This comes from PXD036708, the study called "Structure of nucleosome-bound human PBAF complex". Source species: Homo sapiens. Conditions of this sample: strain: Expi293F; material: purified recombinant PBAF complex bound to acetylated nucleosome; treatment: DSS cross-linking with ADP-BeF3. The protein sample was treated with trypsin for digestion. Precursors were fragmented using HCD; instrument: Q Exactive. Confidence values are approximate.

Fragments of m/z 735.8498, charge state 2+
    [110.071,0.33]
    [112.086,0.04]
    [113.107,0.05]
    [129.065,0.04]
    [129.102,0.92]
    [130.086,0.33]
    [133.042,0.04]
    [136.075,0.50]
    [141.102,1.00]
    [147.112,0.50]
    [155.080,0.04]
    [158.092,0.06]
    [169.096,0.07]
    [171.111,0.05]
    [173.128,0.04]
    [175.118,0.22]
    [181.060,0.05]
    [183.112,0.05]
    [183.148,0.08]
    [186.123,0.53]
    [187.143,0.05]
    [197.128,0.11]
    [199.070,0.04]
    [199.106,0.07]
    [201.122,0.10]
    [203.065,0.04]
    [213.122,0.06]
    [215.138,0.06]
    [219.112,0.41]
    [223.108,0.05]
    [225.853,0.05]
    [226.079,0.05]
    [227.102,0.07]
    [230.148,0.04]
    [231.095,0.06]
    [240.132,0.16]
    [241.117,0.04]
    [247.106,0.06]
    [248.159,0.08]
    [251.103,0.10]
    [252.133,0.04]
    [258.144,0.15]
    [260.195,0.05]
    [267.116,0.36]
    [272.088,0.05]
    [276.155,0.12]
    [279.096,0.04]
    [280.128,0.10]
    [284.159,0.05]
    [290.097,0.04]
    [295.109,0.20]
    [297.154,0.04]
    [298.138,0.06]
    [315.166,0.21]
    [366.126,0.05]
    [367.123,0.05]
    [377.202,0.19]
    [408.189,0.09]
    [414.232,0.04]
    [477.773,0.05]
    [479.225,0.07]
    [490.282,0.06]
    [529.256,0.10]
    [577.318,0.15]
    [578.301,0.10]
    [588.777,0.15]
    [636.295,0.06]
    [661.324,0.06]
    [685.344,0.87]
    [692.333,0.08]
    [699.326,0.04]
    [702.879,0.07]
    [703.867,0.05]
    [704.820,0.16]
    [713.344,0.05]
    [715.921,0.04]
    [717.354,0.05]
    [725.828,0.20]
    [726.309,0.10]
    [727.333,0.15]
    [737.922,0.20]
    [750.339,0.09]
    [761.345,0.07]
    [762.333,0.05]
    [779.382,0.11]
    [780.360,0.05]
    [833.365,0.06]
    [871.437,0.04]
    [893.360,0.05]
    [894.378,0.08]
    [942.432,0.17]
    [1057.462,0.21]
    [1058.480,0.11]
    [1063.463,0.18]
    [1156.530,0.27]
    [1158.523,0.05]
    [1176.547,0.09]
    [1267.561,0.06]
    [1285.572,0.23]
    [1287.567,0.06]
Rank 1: [Carbamidomethyl]-KEVDYSDSLTEK
Match confidence: medium
Runners-up: K[Carbamidomethyl]EVDYSDSLTEK (very low)
The fragments leave the site open.
Protein: SWI/SNF-related matrix-associated actin-dependent regulator of chromatin subfamily A member 4 (SMARCA4, P51532) | Location: 1375-1386 | Species: Homo sapiens | Precursor neutral mass: 1469.685 Da
Ions assigned, taking the likeliest candidate:
* 129.102 = y1-18
* 130.086 = y1-17
* 136.075 = imm Y
* 147.112 = y1
* 186.123 = b1
* 258.144 = y2-18
* 272.088 = int(SDS-18)
* 276.155 = y2
* 290.097 = int(SDS)
* 297.154 = b2-18
* 298.138 = b2-17
* 315.166 = b2
* 366.126 = int(DYS)
* 377.202 = y3
* 414.232 = b3
* 490.282 = y4
* 529.256 = b4
* 577.318 = y5
* 692.333 = b5
* 727.333 = prec-17^2
* 761.345 = b6-18
* 762.333 = b6-17
* 779.382 = y7
* 894.378 = b7
* 942.432 = y8
* 1057.462 = y9
* 1156.530 = y10
* 1267.561 = y11-18
* 1285.572 = y11